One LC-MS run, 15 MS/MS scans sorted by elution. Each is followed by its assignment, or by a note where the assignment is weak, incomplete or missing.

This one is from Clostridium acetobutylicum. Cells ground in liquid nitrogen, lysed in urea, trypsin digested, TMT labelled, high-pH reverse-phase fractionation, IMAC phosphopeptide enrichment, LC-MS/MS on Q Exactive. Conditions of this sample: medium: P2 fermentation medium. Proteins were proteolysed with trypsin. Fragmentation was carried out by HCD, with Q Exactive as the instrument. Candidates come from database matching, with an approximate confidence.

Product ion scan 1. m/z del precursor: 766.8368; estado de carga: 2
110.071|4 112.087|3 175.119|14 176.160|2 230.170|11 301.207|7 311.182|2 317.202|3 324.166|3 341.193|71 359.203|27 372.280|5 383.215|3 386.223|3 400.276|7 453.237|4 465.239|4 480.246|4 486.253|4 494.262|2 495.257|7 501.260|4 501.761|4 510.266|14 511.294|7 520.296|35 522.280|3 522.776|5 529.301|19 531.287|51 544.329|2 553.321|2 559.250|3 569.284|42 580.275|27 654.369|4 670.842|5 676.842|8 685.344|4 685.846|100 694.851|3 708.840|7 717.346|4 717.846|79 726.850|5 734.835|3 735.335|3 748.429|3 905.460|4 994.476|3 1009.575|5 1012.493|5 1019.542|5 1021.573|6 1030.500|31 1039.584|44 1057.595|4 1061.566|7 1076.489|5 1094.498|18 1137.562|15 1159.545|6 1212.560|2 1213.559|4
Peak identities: [(175.119, "y1"), (301.207, "b1"), (400.276, "b2"), (544.329, "b4"), (1094.498, "b10"), (341.193, "y3-H3PO4"), (1030.500, "b10-CH4SO"), (1076.489, "b10-H2O"), (372.280, "a2"), (717.846, "prec-H3PO4++"), (734.835, "prec-CH4SO++"), (112.087, "imm(R-NH3)"), (230.170, "whole tag"), (735.335, "prec-CH4SO++ iso1")]
Rank 1: (tmt)-AVGSM(ox)GGSSDPS(ph)R 80%; or (tmt)-AVGSM(ox)GGSS(ph)DPSR 5%; or (tmt)-AVGSM(ox)GGS(ph)SDPSR 5%
Too few site-determining ions to place the modification firmly.
Organism: Clostridium acetobutylicum | Measured neutral mass: 1531.659 Da

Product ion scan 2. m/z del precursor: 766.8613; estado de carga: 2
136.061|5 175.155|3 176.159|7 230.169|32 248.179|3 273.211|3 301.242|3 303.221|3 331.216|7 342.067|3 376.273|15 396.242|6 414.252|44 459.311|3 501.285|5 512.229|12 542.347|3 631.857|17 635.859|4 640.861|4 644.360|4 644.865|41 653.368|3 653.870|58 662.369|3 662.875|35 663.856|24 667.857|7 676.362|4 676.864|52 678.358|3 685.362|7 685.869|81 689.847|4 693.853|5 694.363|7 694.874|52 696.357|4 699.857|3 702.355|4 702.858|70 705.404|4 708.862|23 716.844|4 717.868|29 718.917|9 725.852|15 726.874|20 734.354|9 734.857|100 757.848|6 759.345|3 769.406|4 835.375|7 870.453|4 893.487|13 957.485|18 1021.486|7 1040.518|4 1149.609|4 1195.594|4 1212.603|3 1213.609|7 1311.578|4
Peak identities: [(376.273, "y1"), (1021.486, "y6"), (331.216, "b1"), (512.229, "b2"), (459.311, "y2-CH4SO"), (870.453, "y5-CH4SO"), (957.485, "y6-CH4SO"), (414.252, "b2-H3PO4"), (501.285, "b3-H3PO4"), (303.221, "a1"), (717.868, "prec-H3PO4++"), (734.857, "prec-CH4SO++"), (757.848, "prec-H2O++"), (230.169, "whole tag")]
Rank 1: (tmt)-TT(ph)STYM(ox)M(ox)K(tmt) 85%
Chemical formula: C56[13C]8H108N11[15N]2O23PS2 | Bond coverage: 3 of 7 | Organism: Clostridium acetobutylicum | Measured neutral mass: 1531.708 Da

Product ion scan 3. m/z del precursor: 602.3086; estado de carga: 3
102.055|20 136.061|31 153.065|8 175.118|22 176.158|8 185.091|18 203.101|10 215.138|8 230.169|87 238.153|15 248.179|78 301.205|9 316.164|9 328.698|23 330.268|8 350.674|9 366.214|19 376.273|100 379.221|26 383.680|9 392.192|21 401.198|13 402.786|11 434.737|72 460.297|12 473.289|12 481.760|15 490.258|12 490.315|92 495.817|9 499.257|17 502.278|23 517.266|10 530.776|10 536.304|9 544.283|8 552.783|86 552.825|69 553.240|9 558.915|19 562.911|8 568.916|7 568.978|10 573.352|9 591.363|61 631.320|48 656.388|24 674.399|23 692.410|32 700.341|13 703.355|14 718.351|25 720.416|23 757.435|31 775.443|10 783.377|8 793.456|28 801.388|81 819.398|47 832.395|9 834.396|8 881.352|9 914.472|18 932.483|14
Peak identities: [(376.273, "y1"), (490.315, "y2"), (591.363, "y3"), (692.410, "y4"), (793.456, "y5"), (544.283, "y7++"), (301.205, "b1"), (502.278, "b3"), (631.320, "b4"), (718.351, "b5"), (473.289, "y2-NH3"), (573.352, "y3-H2O"), (674.399, "y4-H2O"), (775.443, "y5-H2O"), (700.341, "b5-H2O"), (801.388, "b6-H3PO4"), (881.352, "b6-H2O"), (914.472, "b7-H3PO4"), (102.055, "imm(E)"), (230.169, "whole tag")]
Rank 1: (tmt)-ASNEST(ph)ITTTNK(tmt) 60%; or (tmt)-ASNES(ph)TITTTNK(tmt) 25%; or (tmt)-ASNESTIT(ph)TTNK(tmt) 10%
Too few site-determining ions to place the modification firmly.
Organism: Clostridium acetobutylicum | Measured neutral mass: 1803.904 Da

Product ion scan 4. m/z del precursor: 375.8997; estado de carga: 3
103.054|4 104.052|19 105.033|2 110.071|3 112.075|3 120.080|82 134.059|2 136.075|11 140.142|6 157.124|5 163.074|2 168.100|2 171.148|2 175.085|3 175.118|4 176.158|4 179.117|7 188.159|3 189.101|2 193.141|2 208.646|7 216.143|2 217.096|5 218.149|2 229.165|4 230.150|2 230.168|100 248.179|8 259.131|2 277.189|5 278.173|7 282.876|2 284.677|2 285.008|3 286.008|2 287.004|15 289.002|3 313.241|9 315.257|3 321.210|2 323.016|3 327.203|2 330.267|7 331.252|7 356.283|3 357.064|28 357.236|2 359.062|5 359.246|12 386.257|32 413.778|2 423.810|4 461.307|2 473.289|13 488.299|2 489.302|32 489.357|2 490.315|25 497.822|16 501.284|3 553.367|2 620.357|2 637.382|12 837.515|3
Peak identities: -
Rank 1: unassigned
Measured neutral mass: 1124.677 Da

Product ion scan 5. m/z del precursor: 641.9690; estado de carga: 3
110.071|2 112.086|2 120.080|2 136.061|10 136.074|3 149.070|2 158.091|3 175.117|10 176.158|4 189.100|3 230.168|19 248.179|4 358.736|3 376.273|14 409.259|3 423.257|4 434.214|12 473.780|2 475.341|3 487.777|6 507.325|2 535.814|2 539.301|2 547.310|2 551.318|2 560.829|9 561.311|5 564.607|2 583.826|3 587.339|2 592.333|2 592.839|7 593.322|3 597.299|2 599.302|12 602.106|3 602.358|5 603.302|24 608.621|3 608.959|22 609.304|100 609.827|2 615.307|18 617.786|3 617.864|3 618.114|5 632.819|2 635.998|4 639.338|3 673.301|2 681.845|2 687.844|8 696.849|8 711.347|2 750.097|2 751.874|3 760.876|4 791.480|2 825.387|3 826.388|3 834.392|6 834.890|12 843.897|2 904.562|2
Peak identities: [(175.117, "y1"), (434.214, "y3"), (358.736, "b2++"), (423.257, "b3++"), (487.777, "b4++"), (561.311, "b5++"), (158.091, "y1-NH3"), (639.338, "b7-H3PO4++"), (696.849, "b8-H3PO4++"), (760.876, "b9-H3PO4++"), (609.304, "prec-H3PO4+++"), (112.086, "imm(R-NH3)"), (120.080, "imm(F)"), (230.168, "whole tag")]
Rank 1: (tmt)-K(tmt)EEEFSS(ph)DQMR 55%; or (tmt)-K(tmt)EEEFS(ph)SDQMR 40%
Too few site-determining ions to place the modification firmly.
Organism: Clostridium acetobutylicum | Measured neutral mass: 1922.885 Da

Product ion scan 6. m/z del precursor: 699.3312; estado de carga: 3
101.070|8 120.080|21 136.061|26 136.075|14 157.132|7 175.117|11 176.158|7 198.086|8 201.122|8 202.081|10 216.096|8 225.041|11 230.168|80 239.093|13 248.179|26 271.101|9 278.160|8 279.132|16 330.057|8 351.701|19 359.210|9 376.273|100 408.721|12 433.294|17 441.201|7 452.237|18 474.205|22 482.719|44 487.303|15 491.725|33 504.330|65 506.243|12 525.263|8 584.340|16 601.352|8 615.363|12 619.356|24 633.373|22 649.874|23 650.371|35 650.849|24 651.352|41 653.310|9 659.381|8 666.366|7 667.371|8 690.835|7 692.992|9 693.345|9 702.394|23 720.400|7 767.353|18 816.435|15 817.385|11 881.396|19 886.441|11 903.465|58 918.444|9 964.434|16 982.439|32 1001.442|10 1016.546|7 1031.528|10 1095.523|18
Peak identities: [(376.273, "y1"), (504.330, "y2"), (633.373, "y3"), (1001.442, "y6"), (359.210, "b1"), (506.243, "b2"), (653.310, "b3"), (767.353, "b4"), (881.396, "b5"), (982.439, "b6"), (1095.523, "b7"), (487.303, "y2-NH3"), (615.363, "y3-H2O"), (702.394, "y4-H3PO4"), (351.701, "y4-H3PO4++"), (816.435, "y5-H3PO4"), (408.721, "y5-H3PO4++"), (903.465, "y6-H3PO4"), (452.237, "y6-H3PO4++"), (1016.546, "y7-H3PO4"), (918.444, "b6-CH4SO"), (964.434, "b6-H2O"), (1031.528, "b7-CH4SO"), (198.086, "int NT-H2O"), (201.122, "int IS"), (202.081, "int SN"), (216.096, "int NT"), (101.070, "imm(Q)"), (120.080, "imm(F)"), (230.168, "whole tag")]
Rank 1: (tmt)-EM(ox)FNNTISNS(ph)EQK(tmt) 98%
Chemical formula: C79[13C]8H141N20[15N]2O33PS | Bond coverage: 10 of 12 | Organism: Clostridium acetobutylicum | Measured neutral mass: 2094.972 Da

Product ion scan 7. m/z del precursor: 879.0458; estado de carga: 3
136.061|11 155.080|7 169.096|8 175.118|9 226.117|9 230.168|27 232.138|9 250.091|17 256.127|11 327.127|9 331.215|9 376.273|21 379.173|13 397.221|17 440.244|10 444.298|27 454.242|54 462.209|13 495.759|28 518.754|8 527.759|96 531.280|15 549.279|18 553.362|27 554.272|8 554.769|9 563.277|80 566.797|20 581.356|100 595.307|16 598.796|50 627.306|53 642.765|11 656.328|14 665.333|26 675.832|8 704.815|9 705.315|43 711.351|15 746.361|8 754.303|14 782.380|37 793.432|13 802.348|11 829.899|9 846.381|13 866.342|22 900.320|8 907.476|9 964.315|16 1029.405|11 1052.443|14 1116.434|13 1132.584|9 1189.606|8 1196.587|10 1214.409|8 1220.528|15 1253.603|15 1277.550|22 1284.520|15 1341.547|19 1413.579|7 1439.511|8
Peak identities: [(175.118, "y1"), (232.138, "y2"), (379.173, "y3"), (964.315, "y8"), (1214.409, "y10"), (1439.511, "y13"), (331.215, "b1"), (444.298, "b2"), (581.356, "b3"), (793.432, "b5"), (397.221, "b5++"), (907.476, "b6"), (454.242, "b6++"), (527.759, "b7++"), (563.277, "b8++"), (1196.587, "b9"), (598.796, "b9++"), (1253.603, "b10"), (627.306, "b10++"), (675.832, "b11++"), (711.351, "b12++"), (462.209, "y4-H3PO4"), (866.342, "y8-H3PO4"), (900.320, "y8-CH4SO"), (1029.405, "y9-H3PO4"), (1116.434, "y10-H3PO4"), (1284.520, "y12-H3PO4"), (642.765, "y12-H3PO4++"), (1341.547, "y13-H3PO4"), (518.754, "b7-H2O++"), (554.272, "b8-H2O++"), (554.769, "b8-NH3++"), (1132.584, "b9-CH4SO"), (1189.606, "b10-CH4SO"), (553.362, "a3"), (846.381, "prec-H3PO4+++"), (155.080, "int GP"), (169.096, "int PA"), (226.117, "int AGP"), (256.127, "int PAS"), (327.127, "int PDN"), (230.168, "whole tag")]
Rank 1: (tmt)-TLHPDNM(ox)AAGPASYGMTDT(ph)M(ox)GR 95%
Chemical formula: C102[13C]4H169N29[15N]O40PS3 | Bond coverage: 15 of 21 | Organism: Clostridium acetobutylicum | Measured neutral mass: 2634.116 Da

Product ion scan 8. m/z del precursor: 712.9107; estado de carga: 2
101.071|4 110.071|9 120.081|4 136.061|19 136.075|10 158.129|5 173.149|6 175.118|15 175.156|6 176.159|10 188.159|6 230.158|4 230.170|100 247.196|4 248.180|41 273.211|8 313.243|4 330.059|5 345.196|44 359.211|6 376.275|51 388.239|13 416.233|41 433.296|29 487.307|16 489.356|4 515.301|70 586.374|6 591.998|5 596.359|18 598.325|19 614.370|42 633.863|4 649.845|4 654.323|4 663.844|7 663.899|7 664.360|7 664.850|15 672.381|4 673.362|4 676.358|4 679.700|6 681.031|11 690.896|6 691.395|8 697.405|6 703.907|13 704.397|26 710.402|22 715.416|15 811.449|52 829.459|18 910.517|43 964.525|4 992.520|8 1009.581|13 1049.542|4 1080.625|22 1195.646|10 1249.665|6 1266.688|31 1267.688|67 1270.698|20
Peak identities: [(376.275, "y1"), (433.296, "y2"), (596.359, "y3"), (710.402, "y4"), (811.449, "y5"), (910.517, "y6"), (1009.581, "y7"), (1080.625, "y8"), (345.196, "b1"), (416.233, "b2"), (515.301, "b3"), (614.370, "b4"), (715.416, "b5"), (829.459, "b6"), (992.520, "b7"), (1049.542, "b8"), (697.405, "b5-H2O"), (388.239, "a2"), (487.307, "a3"), (586.374, "a4"), (964.525, "a7"), (703.907, "prec-H2O++"), (704.397, "prec-NH3++"), (136.075, "imm(Y)"), (230.170, "whole tag")]
Rank 1: (tmt)-DAVVTNYGK(tmt) 99%
Chemical formula: C58[13C]8H107N13[15N]2O19 | Bond coverage: 8 of 8 | Organism: Clostridium acetobutylicum | Measured neutral mass: 1423.807 Da

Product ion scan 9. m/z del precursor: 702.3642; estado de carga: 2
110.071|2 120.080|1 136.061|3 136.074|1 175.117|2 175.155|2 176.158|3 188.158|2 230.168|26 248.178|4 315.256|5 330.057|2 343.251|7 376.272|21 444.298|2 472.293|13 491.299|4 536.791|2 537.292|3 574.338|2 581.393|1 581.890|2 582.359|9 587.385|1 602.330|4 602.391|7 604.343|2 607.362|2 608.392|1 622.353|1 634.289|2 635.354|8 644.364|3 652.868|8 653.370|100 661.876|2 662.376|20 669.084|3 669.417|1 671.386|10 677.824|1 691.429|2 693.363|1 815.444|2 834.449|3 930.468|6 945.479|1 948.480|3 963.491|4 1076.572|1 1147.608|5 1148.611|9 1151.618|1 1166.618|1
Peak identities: [(376.272, "y1"), (491.299, "y2"), (343.251, "b1"), (472.293, "b2"), (635.354, "b3"), (574.338, "y3-H3PO4"), (671.386, "y4-H3PO4"), (834.449, "y5-H3PO4"), (963.491, "y6-H3PO4"), (815.444, "b5-H3PO4"), (930.468, "b6-H3PO4"), (315.256, "a1"), (444.298, "a2"), (607.362, "a3"), (653.370, "prec-H3PO4++"), (136.074, "imm(Y)"), (230.168, "whole tag")]
Rank 1: (tmt)-IEYPT(ph)DK(tmt) 90%
Chemical formula: C55[13C]8H101N10[15N]2O21P | Bond coverage: 5 of 6 | Organism: Clostridium acetobutylicum | Measured neutral mass: 1402.714 Da

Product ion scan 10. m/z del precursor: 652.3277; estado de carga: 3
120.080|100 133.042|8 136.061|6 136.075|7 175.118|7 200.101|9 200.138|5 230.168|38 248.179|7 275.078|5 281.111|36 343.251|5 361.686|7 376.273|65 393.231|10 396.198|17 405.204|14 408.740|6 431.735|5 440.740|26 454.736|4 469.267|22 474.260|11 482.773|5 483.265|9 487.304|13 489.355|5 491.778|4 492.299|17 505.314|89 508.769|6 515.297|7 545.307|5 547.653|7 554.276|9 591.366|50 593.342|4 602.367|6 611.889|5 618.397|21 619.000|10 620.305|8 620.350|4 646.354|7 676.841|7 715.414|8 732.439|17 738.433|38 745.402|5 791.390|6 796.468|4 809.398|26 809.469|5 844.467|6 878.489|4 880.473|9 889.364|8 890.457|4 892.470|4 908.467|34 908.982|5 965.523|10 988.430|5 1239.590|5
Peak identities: [(376.273, "y1"), (505.314, "y2"), (618.397, "y3"), (732.439, "y4"), (892.470, "y5"), (393.231, "b1"), (492.299, "b2"), (591.366, "b3"), (738.433, "b4"), (809.469, "b5"), (487.304, "y2-H2O"), (715.414, "y4-NH3"), (878.489, "b6-H3PO4"), (965.523, "b7-H3PO4"), (1239.590, "b9-H3PO4"), (275.078, "int C(cam)N"), (120.080, "imm(F)"), (133.042, "imm(C(cam))"), (136.075, "imm(Y)"), (230.168, "whole tag")]
Rank 1: (tmt)-YVVFAS(ph)SC(cam)NIEK(tmt) 75%; or (tmt)-YVVFASS(ph)C(cam)NIEK(tmt) 20%
Too few site-determining ions to place the modification firmly.
Organism: Clostridium acetobutylicum | Measured neutral mass: 1953.961 Da

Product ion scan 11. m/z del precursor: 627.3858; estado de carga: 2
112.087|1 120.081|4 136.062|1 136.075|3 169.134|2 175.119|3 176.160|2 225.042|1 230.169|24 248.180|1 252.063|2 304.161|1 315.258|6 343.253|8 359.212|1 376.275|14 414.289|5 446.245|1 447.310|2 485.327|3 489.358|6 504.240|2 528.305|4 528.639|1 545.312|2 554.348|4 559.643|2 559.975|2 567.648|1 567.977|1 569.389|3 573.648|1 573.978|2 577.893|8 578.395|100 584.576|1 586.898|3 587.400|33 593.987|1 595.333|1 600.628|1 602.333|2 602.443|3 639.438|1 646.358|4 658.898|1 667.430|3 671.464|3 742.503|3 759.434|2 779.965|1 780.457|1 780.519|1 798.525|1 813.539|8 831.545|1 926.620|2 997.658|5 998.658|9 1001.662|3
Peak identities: [(376.275, "y1"), (489.358, "y2"), (602.443, "y3"), (343.253, "b1"), (414.289, "b2"), (485.327, "b3"), (671.464, "y4-H3PO4"), (742.503, "y5-H3PO4"), (813.539, "y6-H3PO4"), (554.348, "b4-H3PO4"), (667.430, "b5-H3PO4"), (780.519, "b6-H3PO4"), (315.258, "a1"), (578.395, "prec-H3PO4++"), (230.169, "whole tag")]
Rank 1: (tmt)-IAAS(ph)ILK(tmt) 90%
Chemical formula: C49[13C]8H103N10[15N]2O16P | Bond coverage: 6 of 6 | Organism: Clostridium acetobutylicum | Measured neutral mass: 1252.757 Da

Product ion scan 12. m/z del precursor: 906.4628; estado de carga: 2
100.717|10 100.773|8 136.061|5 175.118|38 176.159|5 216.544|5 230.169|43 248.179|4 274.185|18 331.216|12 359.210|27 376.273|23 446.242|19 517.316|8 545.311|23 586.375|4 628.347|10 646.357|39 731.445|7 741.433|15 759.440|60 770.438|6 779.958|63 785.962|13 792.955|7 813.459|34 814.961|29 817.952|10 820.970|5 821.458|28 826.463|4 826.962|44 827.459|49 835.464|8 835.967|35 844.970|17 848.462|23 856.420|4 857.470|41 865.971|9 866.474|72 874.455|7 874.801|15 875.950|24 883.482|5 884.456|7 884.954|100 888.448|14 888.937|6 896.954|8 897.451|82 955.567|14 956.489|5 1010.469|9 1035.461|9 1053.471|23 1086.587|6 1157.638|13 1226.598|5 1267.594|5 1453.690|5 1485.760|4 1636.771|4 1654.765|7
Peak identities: -
Rank 1: unidentified
Measured neutral mass: 1810.911 Da

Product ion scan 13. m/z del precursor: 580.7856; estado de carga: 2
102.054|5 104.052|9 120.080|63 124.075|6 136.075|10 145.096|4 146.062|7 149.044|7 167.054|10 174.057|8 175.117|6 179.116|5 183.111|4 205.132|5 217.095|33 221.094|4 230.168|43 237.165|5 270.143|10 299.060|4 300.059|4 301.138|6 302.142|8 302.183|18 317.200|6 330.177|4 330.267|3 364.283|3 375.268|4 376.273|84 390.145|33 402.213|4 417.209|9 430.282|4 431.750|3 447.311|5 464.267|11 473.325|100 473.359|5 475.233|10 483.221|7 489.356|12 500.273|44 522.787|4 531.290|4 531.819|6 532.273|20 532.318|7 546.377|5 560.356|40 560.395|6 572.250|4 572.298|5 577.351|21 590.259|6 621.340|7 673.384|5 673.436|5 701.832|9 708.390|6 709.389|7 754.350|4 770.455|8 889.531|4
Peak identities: [(376.273, "y1"), (473.325, "y2"), (560.356, "y3"), (673.436, "y4"), (174.057, "b1"), (889.531, "y6-H3PO4"), (390.145, "b3-H3PO4"), (590.259, "b5-H3PO4"), (146.062, "a1"), (104.052, "imm(M)"), (120.080, "imm(F)"), (230.168, "whole tag")]
Rank 1: (ac)-MFS(ph)LSPK(tmt) 80%
Measured neutral mass: 1159.557 Da

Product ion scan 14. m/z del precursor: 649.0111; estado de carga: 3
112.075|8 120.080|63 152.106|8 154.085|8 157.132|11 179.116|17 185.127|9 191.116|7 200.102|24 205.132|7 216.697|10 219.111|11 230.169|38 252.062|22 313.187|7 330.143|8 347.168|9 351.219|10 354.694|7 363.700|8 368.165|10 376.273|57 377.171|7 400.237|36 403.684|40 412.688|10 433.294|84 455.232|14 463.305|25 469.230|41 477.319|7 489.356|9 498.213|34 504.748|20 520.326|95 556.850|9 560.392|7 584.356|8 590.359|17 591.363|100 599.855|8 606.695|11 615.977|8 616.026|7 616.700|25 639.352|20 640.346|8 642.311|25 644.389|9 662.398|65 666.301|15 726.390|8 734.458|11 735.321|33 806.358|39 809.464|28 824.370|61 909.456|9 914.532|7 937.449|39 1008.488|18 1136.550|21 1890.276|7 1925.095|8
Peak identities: [(376.273, "y1"), (433.294, "y2"), (520.326, "y3"), (591.363, "y4"), (662.398, "y5"), (809.464, "y6"), (498.213, "b2"), (666.301, "b4"), (824.370, "b6"), (937.449, "b7"), (1008.488, "b8"), (1136.550, "b9"), (644.389, "y5-H2O"), (400.237, "b2-H3PO4"), (735.321, "b5-H2O"), (726.390, "b6-H3PO4"), (806.358, "b6-H2O"), (909.456, "a7"), (157.132, "int AI-CO"), (185.127, "int AI"), (191.116, "int FA-CO"), (200.102, "int AQ"), (219.111, "int FA"), (313.187, "int IAQ"), (347.168, "int AQF"), (120.080, "imm(F)"), (230.169, "whole tag")]
Rank 1: (tmt)-ST(ph)PASAIAQFAASGK(tmt) 75%; or (tmt)-S(ph)TPASAIAQFAASGK(tmt) 25%
Too few site-determining ions to place the modification firmly.
Organism: Clostridium acetobutylicum | Measured neutral mass: 1944.011 Da

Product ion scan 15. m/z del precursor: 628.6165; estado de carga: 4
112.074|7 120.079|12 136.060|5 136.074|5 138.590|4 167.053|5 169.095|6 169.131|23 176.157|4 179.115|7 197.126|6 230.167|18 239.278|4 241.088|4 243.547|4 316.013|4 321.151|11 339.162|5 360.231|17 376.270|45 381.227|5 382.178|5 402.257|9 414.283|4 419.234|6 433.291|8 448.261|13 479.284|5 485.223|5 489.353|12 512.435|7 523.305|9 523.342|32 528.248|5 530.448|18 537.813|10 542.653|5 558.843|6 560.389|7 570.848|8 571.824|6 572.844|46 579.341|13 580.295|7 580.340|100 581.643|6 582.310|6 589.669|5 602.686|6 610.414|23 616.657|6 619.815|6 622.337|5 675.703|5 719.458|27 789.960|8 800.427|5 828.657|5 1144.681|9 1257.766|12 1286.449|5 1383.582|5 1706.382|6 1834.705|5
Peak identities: [(376.270, "y1"), (523.342, "y2"), (719.458, "y4"), (360.231, "y4++"), (523.305, "b5++"), (1144.681, "b6"), (572.844, "b6++"), (1257.766, "b7"), (120.079, "imm(F)"), (230.167, "whole tag")]
Rank 1: (tmt)-SK(tmt)EEIVIPAS(ph)TVPVFK(tmt) 55%; or (tmt)-SK(tmt)EEIVIPAST(ph)VPVFK(tmt) 35%
Too few site-determining ions to place the modification firmly.
Organism: Clostridium acetobutylicum | Measured neutral mass: 2510.437 Da